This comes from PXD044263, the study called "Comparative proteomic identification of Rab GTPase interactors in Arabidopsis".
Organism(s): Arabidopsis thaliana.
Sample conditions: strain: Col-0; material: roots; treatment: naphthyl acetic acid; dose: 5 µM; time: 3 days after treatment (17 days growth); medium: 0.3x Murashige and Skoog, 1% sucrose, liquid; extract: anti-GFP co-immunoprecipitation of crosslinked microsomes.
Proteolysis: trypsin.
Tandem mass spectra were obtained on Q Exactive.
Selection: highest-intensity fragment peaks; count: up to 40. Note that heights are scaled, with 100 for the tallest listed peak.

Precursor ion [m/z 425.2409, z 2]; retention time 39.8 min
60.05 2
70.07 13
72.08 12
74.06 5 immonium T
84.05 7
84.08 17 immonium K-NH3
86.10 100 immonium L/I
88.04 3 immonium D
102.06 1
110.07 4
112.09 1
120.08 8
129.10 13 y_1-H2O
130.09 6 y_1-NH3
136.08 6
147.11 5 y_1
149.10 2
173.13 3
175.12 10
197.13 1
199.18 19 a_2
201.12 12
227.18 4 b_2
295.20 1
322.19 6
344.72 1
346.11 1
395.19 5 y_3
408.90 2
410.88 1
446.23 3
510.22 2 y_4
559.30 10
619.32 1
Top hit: LLLDTM[+15.9949]K
Reliability: secure, 98%
Next best: none found
Elemental formula: C37H68N8O12S | Calculated monoisotopic mass: 848.4677 Da | Mass error: -0.6 ppm | Matched intensity: 62% | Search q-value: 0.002 | Measured neutral mass: 848.467 Da